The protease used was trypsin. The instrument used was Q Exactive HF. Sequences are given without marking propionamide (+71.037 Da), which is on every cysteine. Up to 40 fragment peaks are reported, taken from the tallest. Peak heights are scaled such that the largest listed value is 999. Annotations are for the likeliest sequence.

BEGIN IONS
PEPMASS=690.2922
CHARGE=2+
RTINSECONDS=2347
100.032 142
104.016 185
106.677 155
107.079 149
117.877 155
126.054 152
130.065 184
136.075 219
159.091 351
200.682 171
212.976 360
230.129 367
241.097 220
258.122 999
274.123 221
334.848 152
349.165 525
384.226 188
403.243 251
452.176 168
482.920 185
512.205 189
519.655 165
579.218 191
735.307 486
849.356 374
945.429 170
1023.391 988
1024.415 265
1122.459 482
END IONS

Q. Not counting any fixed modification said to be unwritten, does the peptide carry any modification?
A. The answer is no.

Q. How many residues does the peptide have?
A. A total of 11 residues.

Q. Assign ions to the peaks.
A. y2 +CR 349.165, y4 +DD 579.218, y6 +GV 735.307, y7 +N 849.356, y8 +C 1023.391, y8^2 512.205, y9 +V 1122.459, b2 +WA 258.122, a2 230.129, VC internal 274.123, imm(W) 159.091

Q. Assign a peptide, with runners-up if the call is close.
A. WAVCNGVDDCR (near certain, 99%)